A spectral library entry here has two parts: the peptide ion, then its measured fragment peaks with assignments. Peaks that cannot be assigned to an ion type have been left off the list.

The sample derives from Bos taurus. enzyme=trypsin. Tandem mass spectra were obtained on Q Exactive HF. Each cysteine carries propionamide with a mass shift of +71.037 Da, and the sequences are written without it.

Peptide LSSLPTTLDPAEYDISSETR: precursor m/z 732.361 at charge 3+
m/z=169.0969, I=13 = internal PA
m/z=173.1279, I=9 = a2
m/z=175.1189, I=8 = y1
m/z=199.1081, I=6 = internal PT
m/z=201.1232, I=16 = b2
m/z=270.1447, I=33 = b3-H2O
m/z=276.1668, I=29 = y2
m/z=279.0973, I=11 = internal YD
m/z=284.1243, I=7 = internal DPA
m/z=288.1556, I=10 = b3
m/z=298.1400, I=16 = internal PAE
m/z=383.2294, I=13 = b4-H2O
m/z=405.2088, I=7 = y3
m/z=413.1664, I=9 = internal DPAE
m/z=492.2411, I=33 = y4
m/z=528.2663, I=53 = internal PTTLD
m/z=576.2291, I=13 = internal PAEYD
m/z=579.2726, I=100 = y5
m/z=634.2920, I=13 = y11^2
m/z=682.3756, I=7 = b7-H2O
m/z=692.3580, I=53 = y6
m/z=795.4672, I=5 = b8-H2O
m/z=807.3834, I=57 = y7
m/z=910.4861, I=6 = b9-H2O
m/z=928.4982, I=11 = b9
m/z=970.4468, I=50 = y8
m/z=1099.4868, I=24 = y9
m/z=1170.5223, I=10 = y10
m/z=1225.6306, I=7 = b12
m/z=1267.5792, I=26 = y11
m/z=1382.6068, I=7 = y12
Assignment confidence: confident

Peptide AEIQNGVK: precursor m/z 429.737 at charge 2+
m/z=72.0813, I=15 = imm V
m/z=84.0448, I=8 = imm E-H2O
m/z=84.0811, I=41 = imm K-NH3
m/z=86.0968, I=84 = imm L/I
m/z=101.0709, I=8 = imm Q
m/z=102.0553, I=28 = imm E
m/z=129.1022, I=50 = y1-H2O
m/z=130.0864, I=12 = y1-NH3
m/z=147.1127, I=27 = y1
m/z=173.0919, I=100 = a2
m/z=201.0869, I=71 = b2
m/z=242.1492, I=7 = internal IQ
m/z=271.1391, I=5 = internal NGV
m/z=303.2013, I=7 = y3
m/z=329.6984, I=10 = y6^2
m/z=417.2453, I=21 = y4
m/z=528.2761, I=20 = y5-NH3
m/z=545.3051, I=28 = y5
m/z=658.3868, I=56 = y6
Assignment confidence: probable

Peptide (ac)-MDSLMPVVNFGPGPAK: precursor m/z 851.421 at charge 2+
m/z=120.0810, I=2 = imm F
m/z=146.0636, I=3 = a1
m/z=147.1126, I=2 = y1
m/z=169.1336, I=5 = internal PV-CO
m/z=174.0583, I=13 = b1
m/z=197.1286, I=5 = internal PV
m/z=289.0853, I=14 = b2
m/z=296.1976, I=2 = internal PVV
m/z=315.2030, I=3 = y3
m/z=323.1712, I=2 = internal PGPA
m/z=348.1221, I=10 = a3
m/z=358.1068, I=79 = b3-H2O
m/z=376.1173, I=40 = b3
m/z=410.2404, I=2 = internal PVVN
m/z=461.2071, I=4 = a4
m/z=469.2772, I=19 = y5
m/z=471.1909, I=53 = b4-H2O
m/z=489.2015, I=21 = b4
m/z=526.2982, I=20 = y6
m/z=541.8026, I=8 = y11^2
m/z=557.3105, I=2 = internal PVVNF
m/z=607.3240, I=3 = y12^2
m/z=620.2401, I=2 = b5
m/z=673.3672, I=9 = y7
m/z=770.3843, I=2 = y8-NH3
m/z=787.4082, I=14 = y8
m/z=886.4764, I=13 = y9
m/z=985.5458, I=4 = y10
m/z=1065.5748, I=5 = y11-NH3
m/z=1082.5989, I=100 = y11
m/z=1213.6400, I=17 = y12
Assignment confidence: confident